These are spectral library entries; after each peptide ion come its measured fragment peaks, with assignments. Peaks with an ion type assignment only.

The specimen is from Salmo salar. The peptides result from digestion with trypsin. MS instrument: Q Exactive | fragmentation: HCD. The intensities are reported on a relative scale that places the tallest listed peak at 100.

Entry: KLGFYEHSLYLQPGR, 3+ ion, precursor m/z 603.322
110.072: 100 = imm. H; 120.081: 27 = imm. F
136.076: 58 = imm. Y; 175.119: 26 = y1
224.175: 13 = b2-H2O; 225.160: 13 = b2-NH3
277.154: 9 = y5-NH3++; 293.112: 12 = int YE
312.166: 21 = y3-NH3; 318.182: 9 = int LGF
329.193: 91 = y3; 438.225: 27 = b7++
439.242: 12 = y4-H2O; 440.226: 19 = y4-NH3
457.251: 34 = y4; 472.733: 23 = b8-H2O++
481.744: 25 = b8++; 526.786: 15 = y9-H2O++
529.276: 10 = b9-H2O++; 535.791: 17 = y9++
570.334: 69 = y5; 681.841: 11 = y11++
733.398: 75 = y6; 738.377: 13 = b6
774.879: 11 = y13-H2O++; 775.387: 13 = y13-NH3++
783.885: 19 = y13++; 784.390: 22 = y13++ iso1
831.424: 16 = y14-H2O++; 840.435: 12 = y14++
846.482: 51 = y7; 933.518: 57 = y8
1070.564: 16 = y9; 1071.574: 16 = y9 iso1
Conf.: 99%

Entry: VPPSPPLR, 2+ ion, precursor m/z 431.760
157.097: 5 = int PS-CO; 169.133: 46 = a2
175.118: 10 = y1; 185.091: 7 = int PS
195.113: 4 = int PP; 197.128: 20 = b2
241.657: 14 = y4++; 333.699: 25 = y6++
382.226: 47 = y7++; 385.255: 3 = y3
465.283: 8 = y4-NH3; 482.307: 18 = y4
569.338: 11 = y5; 648.379: 4 = y6-H2O
649.372: 3 = y6-NH3; 666.391: 100 = y6
763.449: 4 = y7
Conf.: 99%

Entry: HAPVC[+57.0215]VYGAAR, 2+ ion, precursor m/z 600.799
110.071: 40 = imm. H; 133.043: 26 = imm. C(cam)
169.133: 11 = int PV-CO; 175.119: 9 = y1
181.108: 63 = a2; 197.128: 4 = int PV
209.103: 100 = b2; 357.158: 5 = int PVC[+57.0215]
496.752: 5 = y9++; 537.277: 5 = y5
636.343: 4 = y6; 796.375: 10 = y7
895.438: 5 = y8; 992.495: 75 = y9
1063.526: 7 = y10
Conf.: 99%